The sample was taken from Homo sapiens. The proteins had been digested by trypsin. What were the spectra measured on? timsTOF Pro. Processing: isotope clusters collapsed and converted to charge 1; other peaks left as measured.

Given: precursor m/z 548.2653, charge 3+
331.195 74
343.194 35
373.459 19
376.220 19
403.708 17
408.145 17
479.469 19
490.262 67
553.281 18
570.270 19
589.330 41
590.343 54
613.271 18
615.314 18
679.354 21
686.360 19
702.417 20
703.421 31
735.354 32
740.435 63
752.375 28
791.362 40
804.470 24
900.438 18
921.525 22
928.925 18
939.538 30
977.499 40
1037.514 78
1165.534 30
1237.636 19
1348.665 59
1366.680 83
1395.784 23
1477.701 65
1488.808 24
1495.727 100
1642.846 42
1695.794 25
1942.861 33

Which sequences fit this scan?
1) FEESIHDVAFHPSK (very strong, 99%)

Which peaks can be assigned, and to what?
* 331.195 = y_3
* 615.314 = y_5
* 686.360 = y_6
* 1037.514 = y_9
* 1237.636 = y_11
* 1366.680 = y_12
* 1495.727 = y_13
* 1348.665 = y_12-H2O
* 1477.701 = y_13-H2O

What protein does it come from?
Striatin (STRN, O43815), residues 751 to 764.